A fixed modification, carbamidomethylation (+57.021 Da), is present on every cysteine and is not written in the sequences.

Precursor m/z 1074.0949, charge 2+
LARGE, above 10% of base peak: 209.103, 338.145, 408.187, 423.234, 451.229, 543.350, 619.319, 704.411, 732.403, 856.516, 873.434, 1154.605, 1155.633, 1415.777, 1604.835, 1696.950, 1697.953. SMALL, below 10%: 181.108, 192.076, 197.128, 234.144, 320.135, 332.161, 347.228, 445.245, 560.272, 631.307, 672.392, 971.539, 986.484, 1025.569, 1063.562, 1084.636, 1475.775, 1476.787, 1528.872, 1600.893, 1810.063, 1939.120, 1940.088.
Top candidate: AHELPALPYAIDALEPVISK (very high)
Modifications: none; Error: +3.6 ppm; Bonds covered: 12 of 19; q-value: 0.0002; Residues the ladder does not order: A1-H2, P5-A6, P8-A10, A13-L14, P16-V17, S19-K20
Identified fragments:
a2: 181.108
internal-PV: 197.128
b2: 209.103
y2: 234.144
b3-H2O: 320.135
internal-PYA: 332.161
b3: 338.145
y3: 347.228
a4: 423.234
internal-ALPY: 445.245
b4: 451.229
y5: 543.350
internal-PYAID: 560.272
b6: 619.319
internal-PYAIDA: 631.307
y6: 672.392
a7: 704.411
b7: 732.403
y8: 856.516
y9: 971.539
b10: 1063.562
y13: 1415.777
b14: 1475.775
b14 M+1: 1476.787
y14: 1528.872
b15: 1604.835
y16: 1696.950
y16 M+1: 1697.953

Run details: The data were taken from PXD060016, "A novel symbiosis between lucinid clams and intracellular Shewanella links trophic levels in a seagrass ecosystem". The sample: organism: Loripes orbiculatus with symbionts (Candidatus Thiodiazotropha taylori, Shewanella sp.); material: gill tissue; setting: intertidal seagrass sediment. Protease: trypsin. The mass spectrometer used was Q Exactive HF, with HCD as the fragmentation method.